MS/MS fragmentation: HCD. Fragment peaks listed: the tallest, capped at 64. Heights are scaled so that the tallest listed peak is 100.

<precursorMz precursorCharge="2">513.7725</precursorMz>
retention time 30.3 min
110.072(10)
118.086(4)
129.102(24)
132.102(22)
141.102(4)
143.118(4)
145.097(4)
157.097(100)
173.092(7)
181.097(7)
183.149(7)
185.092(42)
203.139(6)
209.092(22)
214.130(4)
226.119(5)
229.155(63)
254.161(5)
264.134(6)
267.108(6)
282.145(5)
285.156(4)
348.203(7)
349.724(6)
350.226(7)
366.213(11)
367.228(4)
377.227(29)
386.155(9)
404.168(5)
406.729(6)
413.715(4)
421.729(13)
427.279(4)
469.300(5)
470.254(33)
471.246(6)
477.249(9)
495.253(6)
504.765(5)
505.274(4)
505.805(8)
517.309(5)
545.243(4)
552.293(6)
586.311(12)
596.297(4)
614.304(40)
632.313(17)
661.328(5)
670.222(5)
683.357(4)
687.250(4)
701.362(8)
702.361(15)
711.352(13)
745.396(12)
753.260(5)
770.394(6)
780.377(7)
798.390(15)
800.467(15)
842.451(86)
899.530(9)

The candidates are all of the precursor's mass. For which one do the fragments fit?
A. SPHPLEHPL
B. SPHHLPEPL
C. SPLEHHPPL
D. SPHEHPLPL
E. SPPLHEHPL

SPPLHEHPL (E). Tally of matched b and y ions: 10 for A, 7 for B, 7 for C, 7 for D and 13 for E.

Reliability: 99%
Peaks accounted for:
157.10  a2
842.45  y7
229.16  y2
185.09  b2
614.30  y5-H2O
470.25  y8²⁺
132.10  y1
632.31  y5
798.39  b7
711.35  internal-PPLHEH
421.73  y7²⁺
745.40  y6
366.21  y3
110.07  Imm-H
386.16  internal-HEH-H2O
477.25  y4-H2O
348.20  y3-H2O
780.38  b7-H2O
495.25  y4
770.39  a7
264.13  b3-H2O
267.11  internal-HE
282.15  b3
404.17  internal-HEH
504.77  p-H2O²⁺
661.33  b6